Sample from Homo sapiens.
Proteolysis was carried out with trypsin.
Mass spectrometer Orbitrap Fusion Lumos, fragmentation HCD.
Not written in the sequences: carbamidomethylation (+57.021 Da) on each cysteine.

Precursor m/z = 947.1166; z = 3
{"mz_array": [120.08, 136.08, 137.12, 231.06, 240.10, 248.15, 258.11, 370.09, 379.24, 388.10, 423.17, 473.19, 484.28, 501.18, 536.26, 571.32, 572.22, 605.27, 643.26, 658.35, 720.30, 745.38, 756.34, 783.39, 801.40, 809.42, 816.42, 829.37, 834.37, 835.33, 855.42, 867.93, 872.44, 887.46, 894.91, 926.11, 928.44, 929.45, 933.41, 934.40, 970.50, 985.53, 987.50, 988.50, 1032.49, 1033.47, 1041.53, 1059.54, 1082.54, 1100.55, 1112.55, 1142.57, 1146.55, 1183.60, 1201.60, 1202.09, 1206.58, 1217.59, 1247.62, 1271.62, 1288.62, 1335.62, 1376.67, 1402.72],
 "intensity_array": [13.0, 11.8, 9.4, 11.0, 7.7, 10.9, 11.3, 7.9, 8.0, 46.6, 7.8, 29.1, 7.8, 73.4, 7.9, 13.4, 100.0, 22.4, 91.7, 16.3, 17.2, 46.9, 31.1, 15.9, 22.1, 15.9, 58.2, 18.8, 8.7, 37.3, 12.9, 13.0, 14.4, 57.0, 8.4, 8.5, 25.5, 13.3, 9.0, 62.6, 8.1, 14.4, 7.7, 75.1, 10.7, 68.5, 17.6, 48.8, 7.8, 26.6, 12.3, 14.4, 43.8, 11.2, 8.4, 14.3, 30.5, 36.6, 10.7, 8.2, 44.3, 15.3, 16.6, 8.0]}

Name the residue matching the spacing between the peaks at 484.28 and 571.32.
Observed 87.04, residue mass 87.03, matched to serine (S).

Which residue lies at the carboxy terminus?
Lysine, symbol K.

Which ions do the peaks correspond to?
y4+ at 484.28, y5+ at 571.32, y6+ at 658.35, y7+ at 745.38, y8+ at 816.42, y9+ at 887.46, y10+ at 988.50, y11+ at 1059.54, y12+ at 1206.58, y13+ at 1335.62, b3+ at 379.24, b6+ at 801.40, b7+ at 872.44, b8+ at 985.53, b9+ at 1100.55, b10+ at 1247.62, b11+ at 1376.67, y1-H2O+ at 137.12, y10-H2O+ at 970.50, y11-H2O+ at 1041.53, y13-CH4SO+ at 1271.62, b2-H2O+ at 248.15, b6-H2O+ at 783.39, b7-NH3+ at 855.42, b9-H2O+ at 1082.54, internal-CYV at 423.17, internal-LCYV at 536.26, F immonium at 120.08, Y immonium at 136.08

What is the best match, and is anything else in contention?
EK[+8.0142]LCYVALDFEQEM[+15.9949]ATAASSSSLEK[+8.0142]
Certainty: confident, 99%

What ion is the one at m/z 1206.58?
mz=1206.58; ion=y12+; description=the last 12 residues (MATAASSSSLEK), charge 1+

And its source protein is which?
Actin, cytoplasmic 2 (ACTG1, P63261), residues 214 to 238 (other genes whose proteins hold it: 2).